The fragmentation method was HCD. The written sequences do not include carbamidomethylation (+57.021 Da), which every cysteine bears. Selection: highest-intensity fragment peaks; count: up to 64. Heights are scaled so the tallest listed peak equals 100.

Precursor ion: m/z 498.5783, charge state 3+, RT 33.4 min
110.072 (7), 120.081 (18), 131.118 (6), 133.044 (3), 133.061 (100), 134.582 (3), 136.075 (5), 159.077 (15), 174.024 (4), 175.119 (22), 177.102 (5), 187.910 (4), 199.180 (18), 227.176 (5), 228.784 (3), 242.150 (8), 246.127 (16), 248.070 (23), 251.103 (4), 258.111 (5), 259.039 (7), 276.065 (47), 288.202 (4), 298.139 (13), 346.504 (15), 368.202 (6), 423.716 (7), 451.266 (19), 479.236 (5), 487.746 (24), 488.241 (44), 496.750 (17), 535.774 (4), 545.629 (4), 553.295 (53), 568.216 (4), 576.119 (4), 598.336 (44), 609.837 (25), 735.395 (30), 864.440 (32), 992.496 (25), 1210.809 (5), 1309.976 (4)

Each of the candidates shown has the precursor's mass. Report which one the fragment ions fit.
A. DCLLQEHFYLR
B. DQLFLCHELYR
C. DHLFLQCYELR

A, which is DCLLQEHFYLR.

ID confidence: 0.99
Annotation: imm. H at 110.072, imm. F at 120.081, imm. C(cam) at 133.044, imm. Y at 136.075, y1 at 175.119, int(LL-CO) at 199.180, int(LL) at 227.176, int(LQ) at 242.150, a2 at 248.070, int(QE) at 258.111, b2 at 276.065, y2 at 288.202, y5^2 at 368.202, y6-H2O^2 at 423.716, y3 at 451.266, y7-H2O^2 at 487.746, y7-NH3^2 at 488.241, y7^2 at 496.750, y8^2 at 553.295, y4 at 598.336, y9^2 at 609.837, y5 at 735.395, y6 at 864.440, y7 at 992.496